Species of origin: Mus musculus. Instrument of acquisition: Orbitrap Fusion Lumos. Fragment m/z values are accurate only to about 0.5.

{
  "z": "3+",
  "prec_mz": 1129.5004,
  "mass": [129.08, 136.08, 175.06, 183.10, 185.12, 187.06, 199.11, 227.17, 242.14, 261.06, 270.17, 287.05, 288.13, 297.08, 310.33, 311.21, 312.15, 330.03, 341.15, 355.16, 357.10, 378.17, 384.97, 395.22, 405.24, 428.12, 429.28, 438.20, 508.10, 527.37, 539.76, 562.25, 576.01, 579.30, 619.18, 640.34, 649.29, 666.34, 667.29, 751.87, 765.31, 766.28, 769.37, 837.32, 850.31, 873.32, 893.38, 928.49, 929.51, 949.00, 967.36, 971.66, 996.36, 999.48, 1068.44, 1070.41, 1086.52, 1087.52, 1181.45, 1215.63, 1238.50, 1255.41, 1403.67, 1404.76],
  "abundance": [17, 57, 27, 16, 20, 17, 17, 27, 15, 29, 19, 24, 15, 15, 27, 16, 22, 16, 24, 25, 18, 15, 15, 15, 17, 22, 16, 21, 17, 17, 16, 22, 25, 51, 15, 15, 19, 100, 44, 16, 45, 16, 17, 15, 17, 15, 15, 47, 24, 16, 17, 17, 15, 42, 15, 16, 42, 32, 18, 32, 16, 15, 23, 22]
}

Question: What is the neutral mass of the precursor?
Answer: 3385.479 Da, which is the difference m/z − 1.00728 multiplied by 3.

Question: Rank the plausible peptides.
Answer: AMT(+79.97)PEQEETASLLSSVTQGMESAYVSPSGYR
Match probability: 95%

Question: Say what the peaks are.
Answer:
- 136.08: Imm-Y
- 175.06: y1 or a2
- 185.12: b2-H2O
- 378.17: y3-NH3
- 395.22: y3
- 562.25: y5-NH3
- 579.30: y5
- 640.34: b6-H3PO4
- 649.29: y6-NH3
- 666.34: y6
- 667.29: y6 iso1
- 765.31: y7
- 766.28: y7 iso1
- 769.37: b7-H3PO4
- 850.31: b7-NH3
- 928.49: y8
- 929.51: y8 iso1
- 996.36: b8
- 999.48: y9
- 1070.41: b10-H3PO4
- 1086.52: y10
- 1087.52: y10 iso1
- 1215.63: y11
- 1238.50: b11-NH3
- 1255.41: b11
- 1403.67: y13